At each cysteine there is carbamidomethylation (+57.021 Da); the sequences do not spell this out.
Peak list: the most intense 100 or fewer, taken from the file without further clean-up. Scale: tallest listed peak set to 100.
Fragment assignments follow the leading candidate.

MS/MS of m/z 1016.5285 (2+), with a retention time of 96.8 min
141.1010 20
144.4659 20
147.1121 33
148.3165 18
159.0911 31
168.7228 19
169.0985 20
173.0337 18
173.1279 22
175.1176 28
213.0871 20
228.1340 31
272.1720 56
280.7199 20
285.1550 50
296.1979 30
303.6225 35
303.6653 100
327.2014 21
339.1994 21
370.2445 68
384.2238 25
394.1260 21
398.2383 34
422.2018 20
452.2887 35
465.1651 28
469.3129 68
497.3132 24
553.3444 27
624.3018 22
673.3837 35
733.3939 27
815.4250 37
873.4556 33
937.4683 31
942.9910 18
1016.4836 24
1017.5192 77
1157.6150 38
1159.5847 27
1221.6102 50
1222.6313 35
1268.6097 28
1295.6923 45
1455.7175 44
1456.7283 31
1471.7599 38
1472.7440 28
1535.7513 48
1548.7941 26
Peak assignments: 147.11 y1 | 422.20 y3 | 624.30 y5 | 937.47 y8 | 1221.61 y11 | 1535.75 y13 | 228.13 b3 | 285.16 b4 | 398.24 b5 | 497.31 b6 | 1295.69 b13 | 673.38 y6-CH4SO | 1157.62 y11-CH4SO | 1471.76 y13-CH4SO | 370.24 a5 | 469.31 a6 | 327.20 int(GGLV) | 159.09 W immonium
Leading candidate: GLGGLVWQGQVAELTTQM[Oxidation]K 99%
Modifications: oxidation on M18
Molecular formula: C89H146N24O28S
Precursor mass error: -1.7 ppm
Share of listed intensity explained: 40%
Bonds covered: 10 of 18
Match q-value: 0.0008
Protein match: Putative ribosome-binding factor A, mitochondrial (RBFA, Q8N0V3)
Position in protein: 258-276
Species: Homo sapiens
Precursor neutral mass: 2031.042 Da

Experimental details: The study's record names Caenorhabditis elegans and Homo sapiens. Digestion enzyme: trypsin. Note that the data were acquired on Q Exactive HF with HCD fragmentation.